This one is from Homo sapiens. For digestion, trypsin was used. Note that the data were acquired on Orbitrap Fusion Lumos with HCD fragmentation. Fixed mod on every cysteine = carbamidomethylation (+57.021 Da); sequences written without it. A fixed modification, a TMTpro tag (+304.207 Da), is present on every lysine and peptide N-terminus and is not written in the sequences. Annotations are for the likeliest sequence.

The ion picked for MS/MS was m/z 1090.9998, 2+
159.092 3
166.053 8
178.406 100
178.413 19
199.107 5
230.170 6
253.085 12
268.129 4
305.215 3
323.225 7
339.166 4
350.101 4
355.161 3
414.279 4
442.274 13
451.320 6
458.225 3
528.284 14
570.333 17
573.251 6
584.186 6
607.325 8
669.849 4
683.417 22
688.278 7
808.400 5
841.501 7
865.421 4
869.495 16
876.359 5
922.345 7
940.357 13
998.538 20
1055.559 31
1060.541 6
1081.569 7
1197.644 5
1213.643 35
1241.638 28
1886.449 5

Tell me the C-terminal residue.
It is methionine (M).

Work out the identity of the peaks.
y1 +M[+15.9949] 166.05, y2 +S 253.09, y5 +TDD 584.19, y9 940.36, b1 +H 442.27, b2 +Q 570.33, b3 +L 683.42, b4 +W 869.50, b5 +E 998.54, b6 +G 1055.56, b7 +W 1241.64, b8++ +P 669.85, y3-H2O 350.10, y9-CH4SO 876.36, y9-H2O 922.35, a1 414.28, a4 841.50, a7 1213.64, int(PT) 199.11, int(PTSAT) 458.23, int(PTSATD) 573.25, Imm-W 159.09, whole tag 305.22

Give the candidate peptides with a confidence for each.
1. HQLWEGWPTSATDDSM[+15.9949] 99%

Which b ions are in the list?
b1, b2, b3, b4, b5, b6, b7 and b8.

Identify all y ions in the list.
y1, y2, y5 and y9.